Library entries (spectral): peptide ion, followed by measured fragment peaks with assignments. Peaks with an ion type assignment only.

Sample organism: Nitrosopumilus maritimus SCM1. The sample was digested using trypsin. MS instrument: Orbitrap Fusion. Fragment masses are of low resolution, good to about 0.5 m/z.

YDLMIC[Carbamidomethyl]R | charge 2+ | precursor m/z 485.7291
175.2 17 y1
251.2 35 a2
279.2 51 b2
318.2 15 y2-NH3
335.2 17 y2
392.3 13 b3
431.3 6 y3-NH3
448.3 55 y3
449.3 12 y3 isotope
579.3 72 y4
580.3 22 y4 isotope
692.4 100 y5
693.4 38 y5 isotope
807.5 58 y6
808.5 27 y6 isotope
Estimated confidence: 99%